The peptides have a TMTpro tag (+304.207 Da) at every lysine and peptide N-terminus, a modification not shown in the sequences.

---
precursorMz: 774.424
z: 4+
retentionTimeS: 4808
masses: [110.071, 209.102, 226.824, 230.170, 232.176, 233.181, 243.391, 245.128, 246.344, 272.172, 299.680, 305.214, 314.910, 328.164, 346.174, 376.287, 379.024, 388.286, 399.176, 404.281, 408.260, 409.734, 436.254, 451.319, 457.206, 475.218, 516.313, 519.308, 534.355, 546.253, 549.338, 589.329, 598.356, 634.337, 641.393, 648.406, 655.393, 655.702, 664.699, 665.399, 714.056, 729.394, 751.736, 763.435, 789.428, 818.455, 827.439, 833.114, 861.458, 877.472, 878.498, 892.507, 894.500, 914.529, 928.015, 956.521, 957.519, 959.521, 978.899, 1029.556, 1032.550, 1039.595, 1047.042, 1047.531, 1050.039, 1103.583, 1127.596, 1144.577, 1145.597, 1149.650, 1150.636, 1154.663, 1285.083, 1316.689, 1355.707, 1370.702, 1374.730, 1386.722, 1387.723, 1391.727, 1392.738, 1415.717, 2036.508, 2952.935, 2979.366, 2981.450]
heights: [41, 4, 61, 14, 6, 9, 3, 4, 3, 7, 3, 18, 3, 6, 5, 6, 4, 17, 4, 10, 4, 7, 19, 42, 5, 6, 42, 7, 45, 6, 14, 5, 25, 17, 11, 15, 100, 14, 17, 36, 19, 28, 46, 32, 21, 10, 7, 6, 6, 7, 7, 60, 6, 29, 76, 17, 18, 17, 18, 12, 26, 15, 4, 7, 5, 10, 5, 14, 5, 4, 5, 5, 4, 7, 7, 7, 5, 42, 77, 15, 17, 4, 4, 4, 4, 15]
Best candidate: MLVDNKPFTEAHFNLMM(+15.99)K - 0.99
Mods: oxidation on M17; Explained intensity: 48%; Protein's organism: Bdellovibrio bacteriovorus; Order not shown by the fragments: P7-A11
Matched peaks: 110.07 imm. H, 209.10 AH internal, 245.13 PF internal, 299.68 y(2)^2+, 305.21 cleaved tag, 328.16 PFT-H2O internal, 346.17 PFT internal, 399.18 HFN internal, 408.26 a(1), 436.25 b(1), 451.32 y(1), 475.22 PFTE internal, 534.36 y(2)-CH4SO, 546.25 PFTEA internal, 549.34 b(2), 598.36 y(2), 648.41 b(3), 655.39 b(6)^2+, 664.70 b(12)^3+, 665.40 y(3)-CH4SO, 729.39 y(3), 751.74 b(14)^3+, 763.44 b(4), 789.43 b(15)^3+, 833.11 b(16)^3+, 877.47 b(5), 928.02 b(11)^2+, 956.52 y(5), 957.52 y(5) M+1, 1039.60 y(6)-CH4SO, 1103.58 y(6)
Likely interfering peptide: VDDLAVDLVER, 2+, precursor 774.43. Ions: 516.31 y(4), 519.31 b(2), 634.34 b(3), 818.46 b(5), 914.53 y(8), 1029.56 y(9), 1032.55 b(7), 1144.58 y(10)

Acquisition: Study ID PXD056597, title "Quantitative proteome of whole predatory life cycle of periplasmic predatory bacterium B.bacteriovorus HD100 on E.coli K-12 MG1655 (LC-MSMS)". Organism: Bdellovibrio bacteriovorus HD100. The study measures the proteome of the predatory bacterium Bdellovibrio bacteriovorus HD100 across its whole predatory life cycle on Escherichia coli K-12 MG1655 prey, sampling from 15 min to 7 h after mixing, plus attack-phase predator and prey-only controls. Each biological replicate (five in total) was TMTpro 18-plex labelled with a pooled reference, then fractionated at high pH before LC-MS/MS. Conditions of this sample: strain: HD100 and K-12 MG1655; material: cell pellet; genotype: wild type; medium: Ca/HEPES buffer. Proteins were subjected to digestion with trypsin. The instrument was Orbitrap Fusion Lumos.